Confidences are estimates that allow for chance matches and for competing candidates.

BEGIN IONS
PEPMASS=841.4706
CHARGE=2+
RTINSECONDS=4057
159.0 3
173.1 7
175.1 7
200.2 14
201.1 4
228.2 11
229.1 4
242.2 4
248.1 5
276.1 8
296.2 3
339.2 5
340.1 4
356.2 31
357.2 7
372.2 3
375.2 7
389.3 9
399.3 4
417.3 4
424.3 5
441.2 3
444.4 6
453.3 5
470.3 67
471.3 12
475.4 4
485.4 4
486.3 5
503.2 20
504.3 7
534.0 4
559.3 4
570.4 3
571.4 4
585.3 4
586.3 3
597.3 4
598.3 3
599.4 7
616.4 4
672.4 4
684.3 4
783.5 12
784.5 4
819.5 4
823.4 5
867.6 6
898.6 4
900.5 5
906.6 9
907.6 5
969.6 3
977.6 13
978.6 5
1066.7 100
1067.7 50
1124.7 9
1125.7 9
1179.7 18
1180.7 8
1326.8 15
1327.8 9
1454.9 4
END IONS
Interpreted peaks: 175.1 y1, 200.2 a2, 228.2 b2, 339.2 b3-NH3, 356.2 b3, 357.2 b3+i, 453.3 y4-NH3, 470.3 y4, 471.3 y4+i, 475.4 a4, 486.3 b4-NH3, 503.2 b4, 504.3 b4+i, 534.0 y10(2+), 585.3 y5, 599.4 b5-NH3, 616.4 b5, 783.5 y7, 898.6 y8, 969.6 y9, 1066.7 y10, 1067.7 y10+i, 1179.7 y11, 1180.7 y11+i, 1326.8 y12, 1327.8 y12+i, 1454.9 y13
Putative peptide: NLQFLPADVVDPVVR
How sure: 99%
Not ruled out: nothing close
Theoretical neutral mass: 1680.9199 Da
Explained intensity: 70%
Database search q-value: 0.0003
Source protein: Uncharacterized protein (Tb10.6k15.1120, Q38A46)
Neutral mass: 1680.927 Da
Order taken from the database: N1-L2, P12-V14

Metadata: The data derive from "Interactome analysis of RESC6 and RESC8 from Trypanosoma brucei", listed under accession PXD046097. Source species: Trypanosoma brucei. Recorded for this sample: strain: procyclic form 29-13; material: mitochondrial extract; extract: streptavidin pulldown of biotinylated proteins; genotype: RESC8-TurboID, RESC14 RNAi. Digestion: trypsin. Note that the data were acquired on Orbitrap Fusion Lumos with HCD fragmentation. MS2 resolution: low (0.5 m/z tolerance).